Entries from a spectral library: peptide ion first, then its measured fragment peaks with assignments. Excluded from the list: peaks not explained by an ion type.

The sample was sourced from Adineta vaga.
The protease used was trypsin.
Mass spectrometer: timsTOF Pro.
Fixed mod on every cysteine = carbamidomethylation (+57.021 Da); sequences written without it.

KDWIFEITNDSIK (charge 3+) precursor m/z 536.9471
```
244.127 <5%> "b2"
331.125 <9%> "int. TND"
345.688 <3%> "b5²⁺"
347.232 <6%> "y3"
402.216 <4%> "a3"
412.194 <6%> "b3-H2O"
415.199 <3%> "int. DWI"
430.203 <5%> "b3"
462.260 <19%> "y4"
515.298 <20%> "a4"
524.768 <3%> "y9-H2O²⁺"
525.281 <4%> "b4-H2O"
526.260 <3%> "b4-NH3"
543.294 <42%> "b4"
559.279 <5%> "y5-NH3"
562.268 <3%> "int. DWIF"
576.297 <22%> "y5"
659.339 <6%> "y6-H2O"
660.320 <8%> "y6-NH3"
677.348 <100%> "y6"
690.366 <36%> "b5"
732.366 <3%> "y12-NH3²⁺"
772.415 <3%> "y7-H2O"
790.430 <33%> "y7"
791.405 <4%> "a6"
819.404 <63%> "b6"
901.458 <17%> "y8-H2O"
919.467 <13%> "y8"
1015.519 <3%> "b8-H2O"
1049.527 <5%> "y9-NH3"
```
Certainty: 99%